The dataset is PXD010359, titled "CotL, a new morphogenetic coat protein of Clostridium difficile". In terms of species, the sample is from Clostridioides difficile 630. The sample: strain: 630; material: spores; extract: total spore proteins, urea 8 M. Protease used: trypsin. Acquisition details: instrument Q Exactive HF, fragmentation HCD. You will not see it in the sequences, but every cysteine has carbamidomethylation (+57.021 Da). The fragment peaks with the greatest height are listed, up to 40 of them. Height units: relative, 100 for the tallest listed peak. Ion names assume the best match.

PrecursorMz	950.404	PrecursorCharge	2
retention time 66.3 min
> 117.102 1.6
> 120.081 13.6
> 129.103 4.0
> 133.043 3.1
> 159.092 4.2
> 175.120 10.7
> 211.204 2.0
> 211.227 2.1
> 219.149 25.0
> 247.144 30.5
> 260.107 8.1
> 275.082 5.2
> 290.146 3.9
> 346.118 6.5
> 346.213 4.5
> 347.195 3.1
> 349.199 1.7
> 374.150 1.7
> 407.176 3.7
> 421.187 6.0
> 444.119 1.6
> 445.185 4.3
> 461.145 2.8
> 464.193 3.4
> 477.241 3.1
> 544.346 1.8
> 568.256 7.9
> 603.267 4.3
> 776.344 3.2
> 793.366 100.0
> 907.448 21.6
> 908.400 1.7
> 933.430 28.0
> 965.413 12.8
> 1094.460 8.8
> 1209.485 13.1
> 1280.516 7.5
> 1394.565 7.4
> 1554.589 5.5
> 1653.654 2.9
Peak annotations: 175.120 is y_1 +R, 290.146 is y_2 +D, 421.187 is y_3 +M, 568.256 is y_4 +F, 793.366 is y_7 +PGA, 908.400 is y_8 +D, 965.413 is y_9 +G, 1094.460 is y_10 +E, 1209.485 is y_11 +D, 1280.516 is y_12 +A, 1394.565 is y_13 +N, 1554.589 is y_14 +C, 1653.654 is y_15 +V, 247.144 is b_2 +FV, 346.213 is b_3 +V, 776.344 is y_7-NH3, 603.267 is b_5-NH3, 219.149 is a_2, 260.107 is internal-VC, 275.082 is internal-CN, 346.118 is internal-CNA, 374.150 is internal-VCN, 407.176 is internal-GAFM, 445.185 is internal-VCNA, 461.145 is internal-CNAD, 120.081 is immonium F, 133.043 is immonium C(cam)
Candidate: FVVCNADEGDPGAFMDR 0.99
Calculated monoisotopic mass: 1898.7927 Da
Cleavages seen: 13 of 16
Source protein: Iron-only hydrogenase,electron-transferring subunit HymB-like (CD630_34060, Q180Q4)
Position in protein: 222-238